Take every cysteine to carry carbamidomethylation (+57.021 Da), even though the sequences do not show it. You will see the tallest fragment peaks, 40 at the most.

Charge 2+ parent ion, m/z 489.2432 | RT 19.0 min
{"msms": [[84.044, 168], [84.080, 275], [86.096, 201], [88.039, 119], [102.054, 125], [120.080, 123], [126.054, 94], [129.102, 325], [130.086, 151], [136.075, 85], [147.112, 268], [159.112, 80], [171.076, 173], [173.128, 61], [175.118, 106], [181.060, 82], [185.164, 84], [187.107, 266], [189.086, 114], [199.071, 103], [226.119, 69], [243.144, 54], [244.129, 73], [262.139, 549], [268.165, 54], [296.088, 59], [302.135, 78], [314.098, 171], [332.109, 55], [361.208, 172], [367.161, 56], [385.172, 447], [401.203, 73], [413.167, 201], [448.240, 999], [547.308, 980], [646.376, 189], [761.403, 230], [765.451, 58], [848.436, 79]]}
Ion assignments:
147.11 → y1+ +K
262.14 → y2+ +D
361.21 → y3+ +V
448.24 → y4+ +S
547.31 → y5+ +V
646.38 → y6+ +V
761.40 → y7+ +D
848.44 → y8+ +S
332.11 → b3+ +ESD
129.10 → y1-H2O+
130.09 → y1-NH3+
244.13 → y2-H2O+
199.07 → b2-H2O+
314.10 → b3-H2O+
413.17 → b4-H2O+
102.05 → a1+
189.09 → a2+
159.11 → int. VS-CO
187.11 → int. VS
302.14 → int. SDV
401.20 → int. SDVV
84.04 → Imm-E-H2O
84.08 → Imm-K-NH3
88.04 → Imm-D
Best hit: ESDVVSVDK
Est. probability: 0.99
Precursor mass error: +0.6 ppm
Backbone bonds with an ion: 8 of 8
Measured neutral mass: 976.472 Da
Order not shown by the fragments: none

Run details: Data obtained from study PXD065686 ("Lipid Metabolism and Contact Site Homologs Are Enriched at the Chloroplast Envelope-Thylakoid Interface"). Organism of origin: Lathyrus oleraceus. The sample: material: chloroplast membrane fraction; extract: sucrose gradient membrane fraction, in-gel tryptic digest. enzyme=trypsin. Acquisition was done on Orbitrap Eclipse.